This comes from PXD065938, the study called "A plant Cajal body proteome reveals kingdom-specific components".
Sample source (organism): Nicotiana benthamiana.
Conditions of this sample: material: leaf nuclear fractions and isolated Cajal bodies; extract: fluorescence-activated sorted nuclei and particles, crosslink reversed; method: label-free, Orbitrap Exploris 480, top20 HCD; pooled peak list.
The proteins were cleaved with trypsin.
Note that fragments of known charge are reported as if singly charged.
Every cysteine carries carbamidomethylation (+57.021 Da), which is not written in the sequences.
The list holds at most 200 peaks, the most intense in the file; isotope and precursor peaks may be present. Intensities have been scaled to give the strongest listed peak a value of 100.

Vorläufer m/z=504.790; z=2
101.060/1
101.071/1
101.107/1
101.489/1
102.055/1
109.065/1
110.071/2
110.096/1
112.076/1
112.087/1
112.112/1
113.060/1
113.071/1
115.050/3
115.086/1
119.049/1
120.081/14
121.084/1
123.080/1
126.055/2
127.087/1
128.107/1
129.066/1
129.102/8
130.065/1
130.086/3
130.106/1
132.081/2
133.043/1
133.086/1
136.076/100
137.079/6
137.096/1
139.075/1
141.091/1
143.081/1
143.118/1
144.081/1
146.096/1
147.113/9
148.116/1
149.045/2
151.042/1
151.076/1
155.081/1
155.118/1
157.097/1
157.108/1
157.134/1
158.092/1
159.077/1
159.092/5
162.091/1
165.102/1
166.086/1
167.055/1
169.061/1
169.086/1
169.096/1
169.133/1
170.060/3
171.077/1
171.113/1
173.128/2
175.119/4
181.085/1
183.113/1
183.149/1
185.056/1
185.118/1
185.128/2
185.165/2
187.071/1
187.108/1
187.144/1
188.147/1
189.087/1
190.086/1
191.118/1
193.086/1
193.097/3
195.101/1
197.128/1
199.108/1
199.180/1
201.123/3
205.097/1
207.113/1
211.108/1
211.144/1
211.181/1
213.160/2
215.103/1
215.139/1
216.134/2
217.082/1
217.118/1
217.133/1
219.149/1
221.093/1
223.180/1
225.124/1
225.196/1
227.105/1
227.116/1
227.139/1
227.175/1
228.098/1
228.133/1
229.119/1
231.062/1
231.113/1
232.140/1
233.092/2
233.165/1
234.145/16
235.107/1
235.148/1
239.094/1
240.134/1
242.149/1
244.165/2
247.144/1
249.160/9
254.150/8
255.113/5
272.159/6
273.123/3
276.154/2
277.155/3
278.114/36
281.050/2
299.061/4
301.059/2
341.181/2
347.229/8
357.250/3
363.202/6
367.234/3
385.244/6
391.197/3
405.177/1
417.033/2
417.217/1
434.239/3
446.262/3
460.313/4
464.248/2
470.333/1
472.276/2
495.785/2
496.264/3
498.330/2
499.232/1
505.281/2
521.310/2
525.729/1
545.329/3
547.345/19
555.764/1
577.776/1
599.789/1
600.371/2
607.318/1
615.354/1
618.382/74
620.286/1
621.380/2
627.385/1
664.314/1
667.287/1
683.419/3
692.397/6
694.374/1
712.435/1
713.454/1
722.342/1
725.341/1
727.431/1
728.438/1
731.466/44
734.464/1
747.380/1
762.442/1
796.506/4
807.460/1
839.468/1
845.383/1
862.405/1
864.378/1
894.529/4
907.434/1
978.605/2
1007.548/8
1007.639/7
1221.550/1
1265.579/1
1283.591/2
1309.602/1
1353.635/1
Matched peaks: 147.113 = y(1)+ +K; 234.145 = y(2)+ +S; 347.229 = y(3)+ +I; 460.313 = y(4)+ +L; 547.345 = y(5)+ +S; 618.382 = y(6)+ +A; 731.466 = y(7)+ +L; 894.529 = y(8)+ +Y; 115.050 = b(2)+ +GG; 278.114 = b(3)+ +Y; 391.197 = b(4)+ +L; 129.102 = y(1)-H2O+; 130.086 = y(1)-NH3+; 216.134 = y(2)-H2O+; 217.118 = y(2)-NH3+; 600.371 = y(6)-H2O+; 713.454 = y(7)-H2O+; 363.202 = a(4)+; 495.785 = prec-H2O++; 157.134 = int(LA-CO); 159.077 = int(AS); 173.128 = int(SL-CO); 183.113 = int(SL-H2O); 185.128 = int(LA); 193.097 = int(GY-CO); 199.180 = int(LI-CO); 201.123 = int(SL); 221.093 = int(GY); 227.175 = int(LI); 249.160 = int(YL-CO); 254.150 = int(LAS-H2O); 272.159 = int(LAS); 277.155 = int(YL); 385.244 = int(LASL); 101.107 = K immonium; 136.076 = Y immonium; 130.106 = y(1)-H2O+ isotope; 137.079 = Y immonium isotope; 148.116 = y(1)+ isotope; 235.148 = y(2)+ isotope
Rank 1: GGYLASLISK (99%)
Modifications: none | Chemical formula: C46H77N11O14 | Theoretical neutral mass: 1007.5651 Da | Intensity explained: 67% | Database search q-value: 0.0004 | Measured neutral mass: 1007.565 Da